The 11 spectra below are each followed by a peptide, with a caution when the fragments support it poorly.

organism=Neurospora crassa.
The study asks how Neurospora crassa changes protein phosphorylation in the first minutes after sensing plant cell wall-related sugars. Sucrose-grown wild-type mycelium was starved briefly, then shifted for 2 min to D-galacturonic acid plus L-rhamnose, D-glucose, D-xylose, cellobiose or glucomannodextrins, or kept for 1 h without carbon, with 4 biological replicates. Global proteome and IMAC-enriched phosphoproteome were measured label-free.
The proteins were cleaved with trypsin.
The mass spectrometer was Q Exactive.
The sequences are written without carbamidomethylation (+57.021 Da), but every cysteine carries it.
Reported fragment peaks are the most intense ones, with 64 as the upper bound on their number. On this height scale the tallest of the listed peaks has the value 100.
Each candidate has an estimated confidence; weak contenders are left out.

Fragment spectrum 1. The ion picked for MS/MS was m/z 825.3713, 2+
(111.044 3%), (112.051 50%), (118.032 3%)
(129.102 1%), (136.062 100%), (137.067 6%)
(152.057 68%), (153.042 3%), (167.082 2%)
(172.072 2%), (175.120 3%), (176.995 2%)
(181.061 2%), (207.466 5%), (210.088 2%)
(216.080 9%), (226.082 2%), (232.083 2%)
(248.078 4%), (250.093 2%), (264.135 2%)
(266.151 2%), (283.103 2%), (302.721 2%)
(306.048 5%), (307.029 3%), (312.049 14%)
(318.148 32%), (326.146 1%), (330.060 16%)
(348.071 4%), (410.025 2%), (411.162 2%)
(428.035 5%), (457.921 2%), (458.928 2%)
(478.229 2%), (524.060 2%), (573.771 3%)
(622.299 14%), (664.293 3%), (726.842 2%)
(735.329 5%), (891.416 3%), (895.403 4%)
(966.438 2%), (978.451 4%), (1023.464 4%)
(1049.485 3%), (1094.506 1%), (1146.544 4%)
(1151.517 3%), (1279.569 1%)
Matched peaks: 175.120 = y1, 895.403 = y10, 966.438 = y11, 1023.464 = y12, 1094.506 = y13, 1151.517 = y14, 1279.569 = y16, 172.072 = b2, 226.082 = b3-NH3, 283.103 = b4-NH3, 411.162 = b6-NH3
Peptide: GNAGAGAGAGAGGGGGSFSNR [highly likely]

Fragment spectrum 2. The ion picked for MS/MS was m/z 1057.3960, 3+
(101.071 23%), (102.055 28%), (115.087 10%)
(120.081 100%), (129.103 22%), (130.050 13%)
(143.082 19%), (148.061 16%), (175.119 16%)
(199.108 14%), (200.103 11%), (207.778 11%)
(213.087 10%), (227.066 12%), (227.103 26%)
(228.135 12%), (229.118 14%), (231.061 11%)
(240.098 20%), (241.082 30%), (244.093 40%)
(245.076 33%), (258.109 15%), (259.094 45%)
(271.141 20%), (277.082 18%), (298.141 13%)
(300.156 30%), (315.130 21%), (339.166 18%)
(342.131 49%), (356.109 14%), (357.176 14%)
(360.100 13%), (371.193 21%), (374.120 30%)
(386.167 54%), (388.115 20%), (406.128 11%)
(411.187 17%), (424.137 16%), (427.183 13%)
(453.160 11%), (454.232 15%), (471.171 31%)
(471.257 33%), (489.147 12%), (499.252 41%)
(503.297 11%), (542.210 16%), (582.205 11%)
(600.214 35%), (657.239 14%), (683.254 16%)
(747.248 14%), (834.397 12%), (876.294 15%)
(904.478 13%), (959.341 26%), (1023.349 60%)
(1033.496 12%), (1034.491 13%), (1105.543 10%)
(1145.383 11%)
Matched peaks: 148.061 = y1, 424.137 = y3, 1023.349 = y8, 143.082 = b2, 271.141 = b3, 386.167 = b4, 499.252 = b5, 130.050 = y1-H2O, 259.094 = y2-H2O, 406.128 = y3-H2O, 115.087 = a2, 471.257 = a5, 298.141 = int PAE, 315.130 = int AQD, 342.131 = int PED, 356.109 = int EED-H2O, 357.176 = int QDL, 374.120 = int EED, 427.183 = int PAEE, 454.232 = int QDLP, 471.171 = int PEDE, 489.147 = int EEDD, 542.210 = int PAEED, 600.214 = int PEDEE, 657.239 = int PAEEDD, 747.248 = int PEDEEM[Oxidation], 101.071 = imm(Q), 102.055 = imm(E), 120.081 = imm(F)
Peptide: AAQDLPAEEDDEEDDEEFVPEDEEM[Oxidation]EE [highly likely]

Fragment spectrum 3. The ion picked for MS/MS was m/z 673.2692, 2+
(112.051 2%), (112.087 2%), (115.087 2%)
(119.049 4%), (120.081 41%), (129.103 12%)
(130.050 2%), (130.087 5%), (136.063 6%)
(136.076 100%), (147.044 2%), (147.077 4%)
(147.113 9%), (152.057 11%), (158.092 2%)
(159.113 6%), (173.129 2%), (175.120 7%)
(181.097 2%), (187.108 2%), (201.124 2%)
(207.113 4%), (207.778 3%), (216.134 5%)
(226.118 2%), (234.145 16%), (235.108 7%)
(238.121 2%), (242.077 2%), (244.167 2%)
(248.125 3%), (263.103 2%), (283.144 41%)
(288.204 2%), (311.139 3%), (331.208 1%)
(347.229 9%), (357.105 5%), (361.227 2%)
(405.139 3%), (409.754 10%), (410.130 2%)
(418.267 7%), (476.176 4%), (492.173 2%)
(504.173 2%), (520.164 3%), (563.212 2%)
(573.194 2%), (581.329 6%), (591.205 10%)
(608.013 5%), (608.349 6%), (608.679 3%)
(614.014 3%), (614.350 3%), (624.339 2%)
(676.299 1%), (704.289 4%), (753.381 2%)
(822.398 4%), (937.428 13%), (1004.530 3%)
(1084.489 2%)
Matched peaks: 147.113 = y1, 234.145 = y2, 347.229 = y3, 418.267 = y4, 581.329 = y5, 753.381 = y7, 311.139 = b2, 129.103 = y1-H2O, 130.087 = y1-NH3, 216.134 = y2-H2O, 822.398 = y8-H3PO4, 937.428 = y9-H3PO4, 1084.489 = y10-H3PO4, 283.144 = a2, 173.129 = int LS-CO, 201.124 = int LS, 207.113 = int YA-CO, 235.108 = int YA, 263.103 = int FD, 120.081 = imm(F), 136.076 = imm(Y)
Peptide: YFDS[Phospho]GDYALSK [almost certain]

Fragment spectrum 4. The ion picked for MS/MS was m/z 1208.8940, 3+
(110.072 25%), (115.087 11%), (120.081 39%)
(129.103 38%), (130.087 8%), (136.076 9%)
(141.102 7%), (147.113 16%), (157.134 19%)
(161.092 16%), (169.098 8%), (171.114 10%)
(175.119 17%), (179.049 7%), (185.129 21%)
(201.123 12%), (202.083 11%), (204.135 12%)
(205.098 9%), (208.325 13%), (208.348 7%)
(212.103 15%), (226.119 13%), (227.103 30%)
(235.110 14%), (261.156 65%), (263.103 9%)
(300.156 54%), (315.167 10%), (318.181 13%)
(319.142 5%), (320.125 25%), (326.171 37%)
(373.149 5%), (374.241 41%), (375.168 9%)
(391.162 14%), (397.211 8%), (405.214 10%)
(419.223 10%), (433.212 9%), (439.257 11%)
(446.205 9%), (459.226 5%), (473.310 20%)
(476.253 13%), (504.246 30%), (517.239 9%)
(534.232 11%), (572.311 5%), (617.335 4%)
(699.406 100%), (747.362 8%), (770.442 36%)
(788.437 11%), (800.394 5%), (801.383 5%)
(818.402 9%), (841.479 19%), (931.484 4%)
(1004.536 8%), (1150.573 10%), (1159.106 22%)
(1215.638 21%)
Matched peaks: 147.113 = y1, 204.135 = y2, 261.156 = y3, 374.241 = y4, 473.310 = y5, 699.406 = y7, 770.442 = y8, 841.479 = y9, 1004.536 = y10, 1215.638 = y12, 185.129 = b2, 300.156 = b3, 504.246 = b5, 617.335 = b6, 818.402 = b8, 931.484 = b9, 129.103 = y1-H2O, 130.087 = y1-NH3, 800.394 = b8-H2O, 801.383 = b8-NH3, 157.134 = a2, 476.253 = a5, 141.102 = int AP-CO, 169.098 = int AP, 171.114 = int GL, 201.123 = int LS, 202.083 = int SN, 205.098 = int FG, 212.103 = int PN, 227.103 = int PE, 235.110 = int YA, 263.103 = int DF, 315.167 = int LSN, 318.181 = int FGL, 319.142 = int GNF, 320.125 = int DFG, 326.171 = int PEV, 375.168 = int PNY, 391.162 = int ADFG, 397.211 = int APEV, 405.214 = int FGLS, 433.212 = int DFGL, 439.257 = int PEVI, 446.205 = int SNIM, 517.239 = int PNYAA, 120.081 = imm(F), 136.076 = imm(Y)
Peptide: IADFGLSNIMTDGNFLKTSCGS[Phospho]PNYAAPEVIGGK [more likely than not]; else IADFGLSNIMTDGNFLKTS[Phospho]CGSPNYAAPEVIGGK [less likely]; else IADFGLSNIMTDGNFLKT[Phospho]SCGSPNYAAPEVIGGK [less likely]
Localization is not certain.

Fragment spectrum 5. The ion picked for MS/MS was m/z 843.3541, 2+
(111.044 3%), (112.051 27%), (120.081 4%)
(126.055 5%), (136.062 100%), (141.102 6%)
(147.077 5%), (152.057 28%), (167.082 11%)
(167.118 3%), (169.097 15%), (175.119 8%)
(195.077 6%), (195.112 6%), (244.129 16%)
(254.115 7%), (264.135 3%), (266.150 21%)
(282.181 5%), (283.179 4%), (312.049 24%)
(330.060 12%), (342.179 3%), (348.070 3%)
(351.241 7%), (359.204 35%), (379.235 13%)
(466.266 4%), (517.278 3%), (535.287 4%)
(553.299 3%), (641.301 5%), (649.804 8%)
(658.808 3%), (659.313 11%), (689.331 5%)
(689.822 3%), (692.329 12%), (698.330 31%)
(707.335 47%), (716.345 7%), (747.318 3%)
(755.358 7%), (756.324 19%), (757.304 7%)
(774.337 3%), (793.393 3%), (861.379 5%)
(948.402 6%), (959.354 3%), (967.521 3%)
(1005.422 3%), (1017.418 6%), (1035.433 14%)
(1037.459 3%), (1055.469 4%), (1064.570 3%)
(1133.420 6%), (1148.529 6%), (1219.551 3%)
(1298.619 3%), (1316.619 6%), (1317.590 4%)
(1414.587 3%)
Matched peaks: 175.119 = y1, 359.204 = y3, 959.354 = y9, 1133.420 = y11, 1414.587 = y14, 756.324 = y15^2+, 553.299 = b6, 342.179 = y3-NH3, 659.313 = y7-H3PO4, 774.337 = y8-H3PO4, 861.379 = y9-H3PO4, 948.402 = y10-H3PO4, 1035.433 = y11-H3PO4, 1148.529 = y12-H3PO4, 1219.551 = y13-H3PO4, 1316.619 = y14-H3PO4, 658.808 = y14-H3PO4^2+, 707.335 = y15-H3PO4^2+, 747.318 = y15-H2O^2+, 254.115 = b3-H2O, 535.287 = b6-H2O, 1055.469 = b12-H2O, 147.077 = a2, 244.129 = a3, 266.150 = int PPA, 282.181 = int PAL, 379.235 = int PPAL, 466.266 = int PPALS
Peptide: SSPPALSSSDSGSS[Phospho]PSR [more likely than not]; else SSPPALSSSDS[Phospho]GSSPSR [less likely]
Localization is not certain.

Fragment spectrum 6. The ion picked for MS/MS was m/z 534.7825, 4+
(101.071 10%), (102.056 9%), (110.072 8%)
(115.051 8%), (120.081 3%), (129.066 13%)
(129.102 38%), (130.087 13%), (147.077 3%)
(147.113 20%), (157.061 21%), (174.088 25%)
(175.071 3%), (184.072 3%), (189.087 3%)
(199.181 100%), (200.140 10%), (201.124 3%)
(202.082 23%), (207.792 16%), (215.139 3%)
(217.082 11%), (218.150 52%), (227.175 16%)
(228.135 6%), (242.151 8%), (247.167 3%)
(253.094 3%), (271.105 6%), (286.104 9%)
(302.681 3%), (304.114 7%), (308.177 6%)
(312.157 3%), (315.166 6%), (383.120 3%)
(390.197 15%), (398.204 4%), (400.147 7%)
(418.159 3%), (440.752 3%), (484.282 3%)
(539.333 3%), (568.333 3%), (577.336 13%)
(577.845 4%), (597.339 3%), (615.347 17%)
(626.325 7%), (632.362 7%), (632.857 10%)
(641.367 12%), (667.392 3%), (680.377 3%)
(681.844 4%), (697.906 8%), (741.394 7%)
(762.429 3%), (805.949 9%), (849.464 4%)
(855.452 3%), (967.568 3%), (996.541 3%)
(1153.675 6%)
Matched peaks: 147.113 = y1, 218.150 = y2, 390.197 = y4, 615.347 = y6, 308.177 = y6^2+, 626.325 = y11^2+, 227.175 = b2, 129.102 = y1-H2O, 130.087 = y1-NH3, 200.140 = y2-H2O, 201.124 = y2-NH3, 315.166 = y3-H2O, 597.339 = y6-H2O, 967.568 = y9-H3PO4, 1153.675 = y11-H3PO4, 577.336 = y11-H3PO4^2+, 641.367 = y12-H3PO4^2+, 681.844 = y12-NH3^2+, 697.906 = y13-H3PO4^2+, 762.429 = y14-H3PO4^2+, 805.949 = y15-H3PO4^2+, 849.464 = y16-H3PO4^2+, 199.181 = a2, 147.077 = int SS-CO, 157.061 = int SS-H2O, 174.088 = int NS-CO, 175.071 = int SS, 184.072 = int NS-H2O, 189.087 = int SE-CO, 202.082 = int NS, 217.082 = int SE, 228.135 = int IN, 242.151 = int IQ, 286.104 = int SSE-H2O, 304.114 = int SSE, 398.204 = int PKGD, 418.159 = int NSSE, 101.071 = imm(Q), 102.056 = imm(E)
Peptide: LINSSEIQSVLRT[Phospho]PKGDAK [highly likely]; else LINSSEIQS[Phospho]VLRTPKGDAK [less likely]
Localization is not certain.

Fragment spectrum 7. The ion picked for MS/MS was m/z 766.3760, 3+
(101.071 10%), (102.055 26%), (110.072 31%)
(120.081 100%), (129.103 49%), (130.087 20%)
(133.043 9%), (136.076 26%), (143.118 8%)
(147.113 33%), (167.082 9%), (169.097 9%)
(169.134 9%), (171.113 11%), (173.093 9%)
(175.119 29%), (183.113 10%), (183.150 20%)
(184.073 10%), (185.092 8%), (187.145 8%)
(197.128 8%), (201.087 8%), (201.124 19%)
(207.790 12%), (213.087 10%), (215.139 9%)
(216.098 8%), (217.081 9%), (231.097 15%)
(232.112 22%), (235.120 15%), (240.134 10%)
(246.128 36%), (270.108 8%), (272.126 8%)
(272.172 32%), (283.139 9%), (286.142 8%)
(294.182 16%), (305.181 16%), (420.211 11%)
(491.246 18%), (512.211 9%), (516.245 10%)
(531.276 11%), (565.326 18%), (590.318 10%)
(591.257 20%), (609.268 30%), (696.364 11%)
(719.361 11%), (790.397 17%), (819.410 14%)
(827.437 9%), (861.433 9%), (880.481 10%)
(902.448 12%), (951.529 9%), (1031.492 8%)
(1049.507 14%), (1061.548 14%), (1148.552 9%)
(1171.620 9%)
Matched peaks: 147.113 = y1, 187.145 = y3^2+, 609.268 = b6, 129.103 = y1-H2O, 130.087 = y1-NH3, 591.257 = b6-H2O, 102.055 = imm(E), 110.072 = imm(H)
Peptide: HEAAEALGSLGDEEGVEETLLK [about even]; else TADGGGQGHGHRLSASGSTLM[Oxidation]RK [less likely]
Another sequence also explains some of the peaks.

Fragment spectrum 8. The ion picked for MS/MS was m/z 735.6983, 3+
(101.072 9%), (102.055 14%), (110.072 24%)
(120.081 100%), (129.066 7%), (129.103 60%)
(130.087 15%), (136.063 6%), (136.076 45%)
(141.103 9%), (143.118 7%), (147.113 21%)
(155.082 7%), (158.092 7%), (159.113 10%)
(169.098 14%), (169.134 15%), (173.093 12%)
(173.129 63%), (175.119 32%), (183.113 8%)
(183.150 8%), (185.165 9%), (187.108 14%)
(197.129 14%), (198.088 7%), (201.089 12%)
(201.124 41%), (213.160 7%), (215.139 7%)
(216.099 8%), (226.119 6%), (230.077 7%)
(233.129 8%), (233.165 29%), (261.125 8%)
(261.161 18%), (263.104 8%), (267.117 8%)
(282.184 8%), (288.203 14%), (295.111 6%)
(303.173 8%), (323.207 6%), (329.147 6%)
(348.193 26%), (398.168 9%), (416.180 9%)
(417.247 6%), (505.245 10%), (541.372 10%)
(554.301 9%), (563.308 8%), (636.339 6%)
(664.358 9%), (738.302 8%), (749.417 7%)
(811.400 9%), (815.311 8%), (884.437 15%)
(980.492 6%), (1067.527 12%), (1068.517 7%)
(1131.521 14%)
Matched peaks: 175.119 = y1, 288.203 = y2, 417.247 = y3, 554.301 = y4, 1131.521 = y9, 201.124 = b2, 348.193 = b3, 158.092 = y1-NH3, 811.400 = y6-H2O, 980.492 = y8-CH4SO, 1067.527 = y9-CH4SO, 183.113 = b2-H2O, 173.129 = a2, 329.147 = int VDN, 416.180 = int SVDN, 101.072 = imm(Q), 102.055 = imm(E), 110.072 = imm(H), 120.081 = imm(F)
Peptide: SIFIVSVDNVSSQQM[Oxidation]HEIR [highly likely]

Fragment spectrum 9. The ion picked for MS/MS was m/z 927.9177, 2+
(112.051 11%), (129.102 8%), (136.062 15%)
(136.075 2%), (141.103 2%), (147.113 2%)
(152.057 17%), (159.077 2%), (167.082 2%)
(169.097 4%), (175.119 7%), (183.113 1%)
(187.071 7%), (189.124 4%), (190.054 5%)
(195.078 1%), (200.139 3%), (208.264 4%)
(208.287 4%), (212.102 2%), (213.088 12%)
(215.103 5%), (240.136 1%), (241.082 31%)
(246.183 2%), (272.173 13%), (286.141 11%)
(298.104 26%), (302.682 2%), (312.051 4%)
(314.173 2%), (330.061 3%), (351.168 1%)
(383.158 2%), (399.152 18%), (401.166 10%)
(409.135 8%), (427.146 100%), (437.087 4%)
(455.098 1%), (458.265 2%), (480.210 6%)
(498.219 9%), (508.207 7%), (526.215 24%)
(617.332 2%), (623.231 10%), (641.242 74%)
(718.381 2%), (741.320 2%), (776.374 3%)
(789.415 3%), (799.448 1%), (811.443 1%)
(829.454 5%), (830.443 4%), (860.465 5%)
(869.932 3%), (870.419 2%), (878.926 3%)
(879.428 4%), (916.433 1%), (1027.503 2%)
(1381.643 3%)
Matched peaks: 175.119 = y1, 617.332 = y6, 718.381 = y7, 789.415 = y8, 860.465 = y9, 200.139 = b2, 183.113 = b2-NH3, 878.926 = prec-H3PO4^2+, 879.428 = prec-H3PO4^2+ 13C
Peptide: KAS[Phospho]APSSNGDAATGANISR [about even]; else KASAPSS[Phospho]NGDAATGANISR [less likely]; else KASAPS[Phospho]SNGDAATGANISR [less likely]
Localization is not certain.

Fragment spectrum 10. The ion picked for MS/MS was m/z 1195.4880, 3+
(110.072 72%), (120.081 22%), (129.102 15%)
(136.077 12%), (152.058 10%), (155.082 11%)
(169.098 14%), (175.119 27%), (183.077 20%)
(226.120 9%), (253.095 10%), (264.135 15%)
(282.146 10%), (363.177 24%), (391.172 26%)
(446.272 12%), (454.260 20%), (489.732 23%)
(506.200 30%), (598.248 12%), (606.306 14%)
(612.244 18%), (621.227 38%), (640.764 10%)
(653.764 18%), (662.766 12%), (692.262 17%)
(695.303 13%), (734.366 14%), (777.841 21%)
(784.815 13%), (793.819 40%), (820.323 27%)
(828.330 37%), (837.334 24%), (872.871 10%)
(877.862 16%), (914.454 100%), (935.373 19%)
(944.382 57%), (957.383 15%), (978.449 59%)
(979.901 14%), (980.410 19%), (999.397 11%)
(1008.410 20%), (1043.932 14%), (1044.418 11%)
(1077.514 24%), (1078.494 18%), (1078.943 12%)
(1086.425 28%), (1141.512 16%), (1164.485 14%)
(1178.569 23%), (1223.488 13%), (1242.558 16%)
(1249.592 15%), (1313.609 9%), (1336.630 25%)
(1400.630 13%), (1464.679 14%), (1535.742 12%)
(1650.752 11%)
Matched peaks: 175.119 = y1, 446.272 = y4, 606.306 = y5, 734.366 = y6, 978.449 = y8, 489.732 = y8^2+, 1141.512 = y9, 1242.558 = y10, 1313.609 = y11, 1400.630 = y12, 914.454 = y8-CH4SO, 1077.514 = y9-CH4SO, 1178.569 = y10-CH4SO, 1249.592 = y11-CH4SO, 1336.630 = y12-CH4SO, 1650.752 = y16-CH4SO, 183.077 = b2-H3PO4, 391.172 = b4-H3PO4, 506.200 = b5-H3PO4, 621.227 = b6-H3PO4, 692.262 = b7-H3PO4, 820.323 = b8-H3PO4, 957.383 = b9-H3PO4, 1086.425 = b10-H3PO4, 1223.488 = b11-H3PO4, 612.244 = b11-H3PO4^2+, 662.766 = b12-H3PO4^2+, 793.819 = b14-H3PO4^2+, 837.334 = b15-H3PO4^2+, 944.382 = b17-H3PO4^2+, 979.901 = b18-H3PO4^2+, 1008.410 = b19-H3PO4^2+, 1043.932 = b20-H3PO4^2+, 253.095 = int HD, 110.072 = imm(H), 120.081 = imm(F), 136.077 = imm(Y), 980.410 = b18-H3PO4^2+ 13C
Peptide: [Acetyl]-S[Phospho]AAHDDAQHEHTFDSVDAGASATYPM[Oxidation]QCSALR [almost certain]

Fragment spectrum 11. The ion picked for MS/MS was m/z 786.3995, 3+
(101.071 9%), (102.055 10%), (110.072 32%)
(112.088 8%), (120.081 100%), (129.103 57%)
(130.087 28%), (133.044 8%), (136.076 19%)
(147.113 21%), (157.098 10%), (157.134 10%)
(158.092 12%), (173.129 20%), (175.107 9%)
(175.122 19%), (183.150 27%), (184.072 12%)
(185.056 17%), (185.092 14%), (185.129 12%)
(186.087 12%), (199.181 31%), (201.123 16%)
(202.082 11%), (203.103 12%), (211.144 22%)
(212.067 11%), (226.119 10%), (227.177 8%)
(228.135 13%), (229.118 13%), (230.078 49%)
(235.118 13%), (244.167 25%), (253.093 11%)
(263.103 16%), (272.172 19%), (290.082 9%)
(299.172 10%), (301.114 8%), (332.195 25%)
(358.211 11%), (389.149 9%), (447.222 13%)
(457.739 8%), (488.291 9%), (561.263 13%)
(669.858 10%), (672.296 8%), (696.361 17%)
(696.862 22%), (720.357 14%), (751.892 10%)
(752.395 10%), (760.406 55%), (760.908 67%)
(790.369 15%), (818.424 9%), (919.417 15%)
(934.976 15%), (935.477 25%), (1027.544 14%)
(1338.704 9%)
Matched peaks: 147.113 = y1, 244.167 = y2, 1338.704 = y12, 669.858 = y12^2+, 203.103 = b2, 129.103 = y1-H2O, 130.087 = y1-NH3, 185.092 = b2-H2O, 175.107 = a2, 102.055 = imm(E), 110.072 = imm(H), 133.044 = imm(C(cam)), 136.076 = imm(Y)
Peptide: TTSDCEVIIPLYLEHGVDAPK [about even]